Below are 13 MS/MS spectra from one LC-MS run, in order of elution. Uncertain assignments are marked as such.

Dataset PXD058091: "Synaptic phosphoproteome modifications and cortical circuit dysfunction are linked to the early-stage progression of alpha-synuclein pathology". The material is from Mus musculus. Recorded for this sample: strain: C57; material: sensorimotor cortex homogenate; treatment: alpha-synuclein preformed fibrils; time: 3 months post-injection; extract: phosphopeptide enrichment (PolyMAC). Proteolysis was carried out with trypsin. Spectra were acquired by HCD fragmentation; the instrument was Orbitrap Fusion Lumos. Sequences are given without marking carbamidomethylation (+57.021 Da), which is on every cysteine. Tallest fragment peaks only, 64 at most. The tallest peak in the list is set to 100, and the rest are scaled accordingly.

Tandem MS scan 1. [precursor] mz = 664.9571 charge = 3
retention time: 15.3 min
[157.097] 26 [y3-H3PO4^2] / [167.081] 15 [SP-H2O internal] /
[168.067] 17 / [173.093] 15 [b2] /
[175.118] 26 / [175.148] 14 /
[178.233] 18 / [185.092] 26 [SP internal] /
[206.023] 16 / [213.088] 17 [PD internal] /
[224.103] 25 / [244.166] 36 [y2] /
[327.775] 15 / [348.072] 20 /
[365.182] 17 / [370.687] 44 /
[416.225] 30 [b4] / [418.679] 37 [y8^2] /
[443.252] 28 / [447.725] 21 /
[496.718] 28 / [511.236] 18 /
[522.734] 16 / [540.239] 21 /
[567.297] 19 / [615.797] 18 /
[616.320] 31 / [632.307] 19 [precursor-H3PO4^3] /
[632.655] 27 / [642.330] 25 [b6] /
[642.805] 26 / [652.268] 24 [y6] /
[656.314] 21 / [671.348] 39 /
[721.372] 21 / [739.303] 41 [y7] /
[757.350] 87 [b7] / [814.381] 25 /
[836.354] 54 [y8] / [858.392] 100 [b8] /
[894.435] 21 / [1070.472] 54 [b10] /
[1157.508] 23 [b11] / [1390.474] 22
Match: TASRPEDTPDSPSGPSS[Phospho]PK 90% / TASRPEDTPDSPSGPS[Phospho]SPK 10%
Calculated mass: 1991.8473 Da | Intensity explained: 51% | Backbone bonds with an ion: 10 of 18 | Neutral mass: 1991.849 Da

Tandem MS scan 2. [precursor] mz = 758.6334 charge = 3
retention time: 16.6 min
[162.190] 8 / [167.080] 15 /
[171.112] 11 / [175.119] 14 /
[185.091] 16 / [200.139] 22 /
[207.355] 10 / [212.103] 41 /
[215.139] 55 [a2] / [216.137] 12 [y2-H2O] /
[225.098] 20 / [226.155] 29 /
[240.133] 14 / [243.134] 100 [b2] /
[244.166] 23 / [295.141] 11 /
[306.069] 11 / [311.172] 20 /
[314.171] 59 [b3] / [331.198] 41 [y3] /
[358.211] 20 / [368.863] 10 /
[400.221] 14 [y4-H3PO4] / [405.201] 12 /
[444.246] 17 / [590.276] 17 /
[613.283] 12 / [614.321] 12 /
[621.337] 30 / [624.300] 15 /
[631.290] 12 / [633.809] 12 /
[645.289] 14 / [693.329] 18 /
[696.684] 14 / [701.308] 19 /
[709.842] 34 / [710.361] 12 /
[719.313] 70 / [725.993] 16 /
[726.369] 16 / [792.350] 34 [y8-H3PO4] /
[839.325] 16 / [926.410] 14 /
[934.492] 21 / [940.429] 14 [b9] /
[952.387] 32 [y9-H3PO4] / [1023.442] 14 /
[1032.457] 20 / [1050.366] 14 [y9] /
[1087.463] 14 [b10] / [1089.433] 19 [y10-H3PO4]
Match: LEAVSHTSDM[Oxidation]HCGYGDS[Phospho]PSK 90%
Calculated mass: 2272.8766 Da | Intensity explained: 36% | Backbone bonds with an ion: 6 of 19 | Neutral mass: 2272.878 Da

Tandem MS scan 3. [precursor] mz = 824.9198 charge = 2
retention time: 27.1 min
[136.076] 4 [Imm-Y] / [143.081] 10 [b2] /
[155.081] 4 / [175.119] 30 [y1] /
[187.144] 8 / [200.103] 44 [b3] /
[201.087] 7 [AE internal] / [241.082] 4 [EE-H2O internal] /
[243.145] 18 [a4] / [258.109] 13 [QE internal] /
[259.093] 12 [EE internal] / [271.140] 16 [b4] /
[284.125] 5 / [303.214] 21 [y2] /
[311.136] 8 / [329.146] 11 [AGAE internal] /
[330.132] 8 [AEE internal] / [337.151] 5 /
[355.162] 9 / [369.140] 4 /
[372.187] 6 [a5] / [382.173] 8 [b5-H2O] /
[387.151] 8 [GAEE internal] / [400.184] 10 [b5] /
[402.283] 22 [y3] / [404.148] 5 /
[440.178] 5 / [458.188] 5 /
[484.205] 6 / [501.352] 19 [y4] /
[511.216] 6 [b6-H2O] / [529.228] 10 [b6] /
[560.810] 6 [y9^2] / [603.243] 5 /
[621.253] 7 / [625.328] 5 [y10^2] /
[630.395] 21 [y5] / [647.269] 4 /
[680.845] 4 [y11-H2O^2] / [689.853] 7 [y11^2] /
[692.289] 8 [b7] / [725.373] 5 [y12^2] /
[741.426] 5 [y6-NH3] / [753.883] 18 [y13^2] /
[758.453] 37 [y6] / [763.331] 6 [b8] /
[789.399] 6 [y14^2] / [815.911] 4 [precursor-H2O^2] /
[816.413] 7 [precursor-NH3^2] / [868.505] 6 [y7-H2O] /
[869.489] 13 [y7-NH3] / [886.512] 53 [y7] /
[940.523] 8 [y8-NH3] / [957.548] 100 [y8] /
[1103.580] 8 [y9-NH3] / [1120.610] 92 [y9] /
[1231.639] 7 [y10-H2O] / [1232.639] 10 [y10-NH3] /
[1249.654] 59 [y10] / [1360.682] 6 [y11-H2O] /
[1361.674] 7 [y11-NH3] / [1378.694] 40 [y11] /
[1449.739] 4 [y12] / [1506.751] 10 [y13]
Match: AAGAEEYAQQEVVKR 99%
Calculated mass: 1647.8216 Da | Intensity explained: 91% | Backbone bonds with an ion: 14 of 14 | Neutral mass: 1647.825 Da

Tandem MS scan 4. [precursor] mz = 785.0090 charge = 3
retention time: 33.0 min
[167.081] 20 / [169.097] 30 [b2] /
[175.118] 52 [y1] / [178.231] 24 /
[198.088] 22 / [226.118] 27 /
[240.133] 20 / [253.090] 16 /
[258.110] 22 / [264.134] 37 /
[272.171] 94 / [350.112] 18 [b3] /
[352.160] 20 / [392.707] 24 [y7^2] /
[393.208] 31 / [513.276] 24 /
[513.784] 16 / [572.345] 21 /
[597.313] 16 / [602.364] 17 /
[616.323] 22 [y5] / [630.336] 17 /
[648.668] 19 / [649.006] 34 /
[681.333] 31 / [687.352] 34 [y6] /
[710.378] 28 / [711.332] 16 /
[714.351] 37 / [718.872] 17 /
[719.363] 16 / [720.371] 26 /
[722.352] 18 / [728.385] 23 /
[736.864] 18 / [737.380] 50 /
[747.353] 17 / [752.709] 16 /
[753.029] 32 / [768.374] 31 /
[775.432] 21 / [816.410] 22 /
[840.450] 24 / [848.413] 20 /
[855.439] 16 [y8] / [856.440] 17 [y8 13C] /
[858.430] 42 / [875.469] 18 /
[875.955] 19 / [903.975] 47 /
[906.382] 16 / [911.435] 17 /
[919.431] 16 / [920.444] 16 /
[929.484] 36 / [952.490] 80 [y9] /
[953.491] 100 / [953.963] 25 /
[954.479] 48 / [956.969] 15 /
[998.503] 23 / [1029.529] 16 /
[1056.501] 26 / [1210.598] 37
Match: APT[Phospho]PGGGHPDS[Phospho]PGLPAPAGQQQR 90%
Calculated mass: 2352.0049 Da | Intensity explained: 17% | Backbone bonds with an ion: 8 of 22 | Neutral mass: 2352.005 Da

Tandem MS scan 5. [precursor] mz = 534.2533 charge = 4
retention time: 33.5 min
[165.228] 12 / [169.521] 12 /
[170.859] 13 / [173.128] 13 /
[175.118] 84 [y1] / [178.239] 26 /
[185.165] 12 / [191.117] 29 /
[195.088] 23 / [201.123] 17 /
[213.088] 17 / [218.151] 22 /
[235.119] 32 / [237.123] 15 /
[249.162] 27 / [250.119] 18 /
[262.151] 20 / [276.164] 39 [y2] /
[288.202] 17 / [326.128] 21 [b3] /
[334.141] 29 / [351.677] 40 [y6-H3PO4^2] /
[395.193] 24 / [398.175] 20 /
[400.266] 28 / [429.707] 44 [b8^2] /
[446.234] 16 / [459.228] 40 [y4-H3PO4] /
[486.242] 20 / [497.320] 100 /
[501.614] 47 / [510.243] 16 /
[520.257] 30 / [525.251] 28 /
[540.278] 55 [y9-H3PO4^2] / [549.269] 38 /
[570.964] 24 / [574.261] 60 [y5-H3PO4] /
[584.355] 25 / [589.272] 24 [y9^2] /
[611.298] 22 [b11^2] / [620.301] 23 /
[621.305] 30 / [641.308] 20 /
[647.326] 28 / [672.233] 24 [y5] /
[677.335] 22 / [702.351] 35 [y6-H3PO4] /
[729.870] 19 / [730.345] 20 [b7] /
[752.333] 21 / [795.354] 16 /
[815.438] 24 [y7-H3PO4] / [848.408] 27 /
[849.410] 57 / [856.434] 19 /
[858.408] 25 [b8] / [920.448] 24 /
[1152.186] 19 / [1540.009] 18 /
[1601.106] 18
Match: MGHPHGLQVTYLKDNS[Phospho]TR 95%
Calculated mass: 2132.9827 Da | Intensity explained: 33% | Backbone bonds with an ion: 8 of 17 | Neutral mass: 2132.984 Da

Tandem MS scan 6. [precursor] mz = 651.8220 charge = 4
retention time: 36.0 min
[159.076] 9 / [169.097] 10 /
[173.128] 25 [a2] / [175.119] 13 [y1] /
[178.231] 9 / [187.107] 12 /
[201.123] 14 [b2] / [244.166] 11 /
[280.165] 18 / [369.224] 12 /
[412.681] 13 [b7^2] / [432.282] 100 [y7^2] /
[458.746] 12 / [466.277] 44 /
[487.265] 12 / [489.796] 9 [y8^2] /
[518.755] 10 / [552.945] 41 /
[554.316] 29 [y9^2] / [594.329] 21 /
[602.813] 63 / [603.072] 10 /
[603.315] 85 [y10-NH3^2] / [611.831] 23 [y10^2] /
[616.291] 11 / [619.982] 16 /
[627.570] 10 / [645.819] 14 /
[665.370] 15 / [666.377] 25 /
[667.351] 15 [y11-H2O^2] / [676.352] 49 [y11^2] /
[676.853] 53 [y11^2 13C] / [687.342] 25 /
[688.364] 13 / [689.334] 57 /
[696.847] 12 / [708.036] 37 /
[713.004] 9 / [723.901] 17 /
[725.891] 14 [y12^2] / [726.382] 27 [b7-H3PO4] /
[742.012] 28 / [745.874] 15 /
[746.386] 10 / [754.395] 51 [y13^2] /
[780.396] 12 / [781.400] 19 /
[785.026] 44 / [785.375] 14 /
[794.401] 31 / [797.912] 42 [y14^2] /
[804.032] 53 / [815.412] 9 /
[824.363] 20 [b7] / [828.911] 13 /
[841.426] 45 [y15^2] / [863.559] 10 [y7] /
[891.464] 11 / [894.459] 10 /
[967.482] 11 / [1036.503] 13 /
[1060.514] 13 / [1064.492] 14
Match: LSKS[Phospho]NVDVSSGVEDEDPKRPLPR 85% / LS[Phospho]KSNVDVSSGVEDEDPKRPLPR 10%
Calculated mass: 2603.2592 Da | Intensity explained: 42% | Backbone bonds with an ion: 12 of 22 | Neutral mass: 2603.259 Da

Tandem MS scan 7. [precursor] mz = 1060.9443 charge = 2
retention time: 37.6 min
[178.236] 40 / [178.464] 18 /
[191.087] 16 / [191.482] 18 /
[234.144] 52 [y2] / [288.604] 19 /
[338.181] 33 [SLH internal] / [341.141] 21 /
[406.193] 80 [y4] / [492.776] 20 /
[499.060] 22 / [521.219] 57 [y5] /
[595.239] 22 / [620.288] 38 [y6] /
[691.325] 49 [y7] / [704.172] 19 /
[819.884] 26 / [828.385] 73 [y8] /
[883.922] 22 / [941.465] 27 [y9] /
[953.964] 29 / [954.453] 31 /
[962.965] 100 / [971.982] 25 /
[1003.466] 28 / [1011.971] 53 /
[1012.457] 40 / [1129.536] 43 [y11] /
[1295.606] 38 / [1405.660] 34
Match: S[Phospho]AKS[Phospho]EESLTSLHAVDGDSK 50% / S[Phospho]AKSEES[Phospho]LTSLHAVDGDSK 20% / SAKS[Phospho]EES[Phospho]LTSLHAVDGDSK 15% / other 15%
Neutral mass: 2119.874 Da

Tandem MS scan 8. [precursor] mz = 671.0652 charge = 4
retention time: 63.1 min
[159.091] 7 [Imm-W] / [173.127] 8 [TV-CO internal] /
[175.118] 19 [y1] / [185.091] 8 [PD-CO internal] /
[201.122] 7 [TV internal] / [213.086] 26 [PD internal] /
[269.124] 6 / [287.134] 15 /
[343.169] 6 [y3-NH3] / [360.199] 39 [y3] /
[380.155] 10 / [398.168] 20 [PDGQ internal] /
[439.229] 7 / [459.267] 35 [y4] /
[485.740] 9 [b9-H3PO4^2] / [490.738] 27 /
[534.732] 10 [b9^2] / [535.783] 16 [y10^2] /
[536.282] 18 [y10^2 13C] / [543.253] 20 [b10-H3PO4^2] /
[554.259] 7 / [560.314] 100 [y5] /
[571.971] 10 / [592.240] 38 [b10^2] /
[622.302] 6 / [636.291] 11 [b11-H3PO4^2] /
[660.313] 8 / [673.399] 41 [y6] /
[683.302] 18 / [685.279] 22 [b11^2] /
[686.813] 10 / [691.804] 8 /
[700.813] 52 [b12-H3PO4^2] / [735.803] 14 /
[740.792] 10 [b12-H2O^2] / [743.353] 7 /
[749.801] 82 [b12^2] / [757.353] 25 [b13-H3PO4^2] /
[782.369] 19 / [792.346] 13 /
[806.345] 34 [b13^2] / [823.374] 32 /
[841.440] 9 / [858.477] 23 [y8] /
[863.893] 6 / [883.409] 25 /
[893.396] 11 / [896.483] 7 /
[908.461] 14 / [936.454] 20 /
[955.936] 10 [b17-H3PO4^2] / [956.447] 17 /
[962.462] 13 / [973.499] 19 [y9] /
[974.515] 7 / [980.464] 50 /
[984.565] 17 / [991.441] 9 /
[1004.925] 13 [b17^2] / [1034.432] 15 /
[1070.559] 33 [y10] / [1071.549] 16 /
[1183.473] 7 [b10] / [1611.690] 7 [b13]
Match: TLGRRDS[Phospho]SDDWEIPDGQITVGQR 45% / TLGRRDSS[Phospho]DDWEIPDGQITVGQR 30% / T[Phospho]LGRRDSSDDWEIPDGQITVGQR 20%
Neutral mass: 2680.232 Da

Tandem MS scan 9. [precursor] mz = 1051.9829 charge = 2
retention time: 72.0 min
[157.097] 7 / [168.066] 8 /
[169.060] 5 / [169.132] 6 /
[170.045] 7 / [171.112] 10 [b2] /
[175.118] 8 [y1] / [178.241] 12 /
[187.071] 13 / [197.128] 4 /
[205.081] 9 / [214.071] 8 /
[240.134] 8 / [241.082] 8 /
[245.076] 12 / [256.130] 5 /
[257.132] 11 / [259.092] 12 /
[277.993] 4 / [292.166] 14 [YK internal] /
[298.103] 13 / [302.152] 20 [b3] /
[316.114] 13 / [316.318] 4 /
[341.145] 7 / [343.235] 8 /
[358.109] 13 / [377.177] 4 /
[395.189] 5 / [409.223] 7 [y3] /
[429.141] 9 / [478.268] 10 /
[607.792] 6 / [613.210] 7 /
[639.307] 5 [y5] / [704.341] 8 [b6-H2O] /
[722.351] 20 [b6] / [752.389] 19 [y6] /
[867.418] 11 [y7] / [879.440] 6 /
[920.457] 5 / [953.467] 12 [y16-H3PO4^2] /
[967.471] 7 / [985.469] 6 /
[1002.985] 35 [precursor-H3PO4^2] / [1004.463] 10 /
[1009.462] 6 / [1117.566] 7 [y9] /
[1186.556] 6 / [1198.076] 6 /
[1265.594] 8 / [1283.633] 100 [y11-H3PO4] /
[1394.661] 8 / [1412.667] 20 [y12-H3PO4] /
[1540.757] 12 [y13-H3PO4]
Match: VAMYKEPS[Phospho]LHDLTEFSR 99%
Calculated mass: 2101.9544 Da | Intensity explained: 50% | Backbone bonds with an ion: 9 of 16 | Neutral mass: 2101.951 Da

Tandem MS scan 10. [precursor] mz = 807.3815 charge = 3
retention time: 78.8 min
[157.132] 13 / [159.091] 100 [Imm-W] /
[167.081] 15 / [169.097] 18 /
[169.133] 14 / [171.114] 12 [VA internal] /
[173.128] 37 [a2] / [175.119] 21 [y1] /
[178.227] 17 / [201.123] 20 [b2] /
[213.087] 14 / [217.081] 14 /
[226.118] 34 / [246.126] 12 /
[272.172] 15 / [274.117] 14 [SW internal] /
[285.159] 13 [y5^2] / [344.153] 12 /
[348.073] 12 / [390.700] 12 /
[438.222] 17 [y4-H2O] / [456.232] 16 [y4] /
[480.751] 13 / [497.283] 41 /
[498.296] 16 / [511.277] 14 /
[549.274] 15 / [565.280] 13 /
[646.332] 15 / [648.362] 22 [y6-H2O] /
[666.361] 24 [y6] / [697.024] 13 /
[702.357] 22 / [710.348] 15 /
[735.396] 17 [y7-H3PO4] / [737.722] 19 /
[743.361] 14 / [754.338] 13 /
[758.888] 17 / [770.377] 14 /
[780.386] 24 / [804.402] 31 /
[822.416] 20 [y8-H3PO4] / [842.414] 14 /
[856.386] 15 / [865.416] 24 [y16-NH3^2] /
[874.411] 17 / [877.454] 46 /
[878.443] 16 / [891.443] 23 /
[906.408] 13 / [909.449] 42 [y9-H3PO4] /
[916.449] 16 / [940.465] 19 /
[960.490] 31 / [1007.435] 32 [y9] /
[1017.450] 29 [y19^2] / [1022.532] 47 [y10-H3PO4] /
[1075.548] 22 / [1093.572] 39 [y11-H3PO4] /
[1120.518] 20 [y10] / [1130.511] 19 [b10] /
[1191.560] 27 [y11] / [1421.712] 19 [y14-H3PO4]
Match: LSWGTENLDNVALSSS[Phospho]PIHSGR 90% / LSWGTENLDNVALSSSPIHS[Phospho]GR 5%
Calculated mass: 2419.1169 Da | Intensity explained: 46% | Backbone bonds with an ion: 10 of 21 | Neutral mass: 2419.123 Da

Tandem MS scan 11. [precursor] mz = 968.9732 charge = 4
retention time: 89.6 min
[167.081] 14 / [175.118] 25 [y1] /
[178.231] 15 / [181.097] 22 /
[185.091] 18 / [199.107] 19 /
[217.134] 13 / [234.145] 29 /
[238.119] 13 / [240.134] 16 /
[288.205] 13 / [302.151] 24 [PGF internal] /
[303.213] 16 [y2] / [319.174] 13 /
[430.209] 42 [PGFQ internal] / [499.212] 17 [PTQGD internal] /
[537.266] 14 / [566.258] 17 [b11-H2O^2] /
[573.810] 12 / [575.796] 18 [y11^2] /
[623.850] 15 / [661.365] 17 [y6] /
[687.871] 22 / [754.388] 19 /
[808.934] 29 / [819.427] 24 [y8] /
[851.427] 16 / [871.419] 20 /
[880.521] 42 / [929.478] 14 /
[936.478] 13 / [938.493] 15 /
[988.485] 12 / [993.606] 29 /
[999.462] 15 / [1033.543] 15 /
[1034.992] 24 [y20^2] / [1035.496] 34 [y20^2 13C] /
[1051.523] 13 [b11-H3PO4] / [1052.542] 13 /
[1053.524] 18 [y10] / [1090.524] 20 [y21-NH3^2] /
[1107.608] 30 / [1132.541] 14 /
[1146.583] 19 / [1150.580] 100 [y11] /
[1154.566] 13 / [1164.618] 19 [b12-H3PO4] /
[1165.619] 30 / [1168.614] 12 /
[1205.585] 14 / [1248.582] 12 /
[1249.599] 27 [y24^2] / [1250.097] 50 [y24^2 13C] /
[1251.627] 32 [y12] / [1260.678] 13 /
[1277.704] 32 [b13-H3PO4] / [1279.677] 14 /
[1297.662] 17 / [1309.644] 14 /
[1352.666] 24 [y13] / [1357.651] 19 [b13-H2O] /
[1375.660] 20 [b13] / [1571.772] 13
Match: LPEKLGGSAES[Phospho]LIPGFQPTQGDAFTTPSFSAGTAEKR 45% / LPEKLGGS[Phospho]AESLIPGFQPTQGDAFTTPSFSAGTAEKR 45%
Neutral mass: 3871.864 Da

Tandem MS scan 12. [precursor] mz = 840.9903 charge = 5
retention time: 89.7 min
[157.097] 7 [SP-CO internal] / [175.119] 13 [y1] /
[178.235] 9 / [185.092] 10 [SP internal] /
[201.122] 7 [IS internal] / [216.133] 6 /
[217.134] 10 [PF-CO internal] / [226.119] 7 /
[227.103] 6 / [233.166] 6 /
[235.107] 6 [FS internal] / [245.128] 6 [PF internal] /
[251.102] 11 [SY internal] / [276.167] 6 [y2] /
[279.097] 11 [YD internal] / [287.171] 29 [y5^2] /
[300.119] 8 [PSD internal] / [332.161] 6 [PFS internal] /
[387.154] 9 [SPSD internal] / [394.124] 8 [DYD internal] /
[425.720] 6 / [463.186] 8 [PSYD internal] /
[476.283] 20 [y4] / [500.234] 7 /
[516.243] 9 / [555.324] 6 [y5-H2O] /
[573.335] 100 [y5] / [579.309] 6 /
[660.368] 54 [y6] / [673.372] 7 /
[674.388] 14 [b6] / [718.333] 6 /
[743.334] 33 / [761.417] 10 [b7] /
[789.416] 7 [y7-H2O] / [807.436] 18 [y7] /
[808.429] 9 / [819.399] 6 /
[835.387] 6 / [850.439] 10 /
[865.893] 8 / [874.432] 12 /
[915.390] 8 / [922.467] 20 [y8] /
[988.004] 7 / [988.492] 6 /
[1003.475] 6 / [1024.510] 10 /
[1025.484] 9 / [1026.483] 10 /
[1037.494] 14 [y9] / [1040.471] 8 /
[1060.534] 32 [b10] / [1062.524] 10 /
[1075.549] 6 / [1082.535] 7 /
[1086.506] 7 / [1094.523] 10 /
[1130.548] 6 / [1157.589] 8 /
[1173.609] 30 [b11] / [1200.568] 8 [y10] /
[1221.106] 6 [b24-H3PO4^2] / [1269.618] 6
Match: VKEFGISPSDIPFSQGGGSRPDLS[Phospho]PSYDYDDFSPSITR 50% / VKEFGISPSDIPFS[Phospho]QGGGSRPDLSPSYDYDDFSPSITR 20% / VKEFGISPSDIPFSQGGGS[Phospho]RPDLSPSYDYDDFSPSITR 15% / other 15%
Neutral mass: 4199.915 Da

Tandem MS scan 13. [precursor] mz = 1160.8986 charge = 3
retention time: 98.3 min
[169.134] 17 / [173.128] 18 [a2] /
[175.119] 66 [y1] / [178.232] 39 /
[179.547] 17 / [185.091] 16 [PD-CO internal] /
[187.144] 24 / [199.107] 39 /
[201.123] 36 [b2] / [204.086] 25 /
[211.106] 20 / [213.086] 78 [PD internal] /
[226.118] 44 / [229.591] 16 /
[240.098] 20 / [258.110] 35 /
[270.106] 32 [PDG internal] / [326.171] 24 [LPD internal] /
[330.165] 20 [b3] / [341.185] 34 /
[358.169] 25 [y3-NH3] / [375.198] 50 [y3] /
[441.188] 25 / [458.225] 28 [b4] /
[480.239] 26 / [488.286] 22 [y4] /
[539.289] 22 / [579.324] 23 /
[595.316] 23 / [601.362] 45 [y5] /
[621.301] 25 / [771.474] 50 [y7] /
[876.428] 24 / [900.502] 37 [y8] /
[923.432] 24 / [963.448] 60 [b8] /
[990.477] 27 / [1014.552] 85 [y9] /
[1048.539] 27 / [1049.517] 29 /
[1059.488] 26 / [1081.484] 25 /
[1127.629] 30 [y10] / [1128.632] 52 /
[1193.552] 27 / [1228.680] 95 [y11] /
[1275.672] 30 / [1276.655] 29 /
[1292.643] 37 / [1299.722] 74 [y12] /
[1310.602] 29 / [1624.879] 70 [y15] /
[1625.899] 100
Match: SLEQYDQVPDGVS[Phospho]GTSLPDLATLNEGILLAER 40% / SLEQYDQVPDGVSGTS[Phospho]LPDLATLNEGILLAER 35% / SLEQYDQVPDGVSGT[Phospho]SLPDLATLNEGILLAER 15%
Neutral mass: 3479.674 Da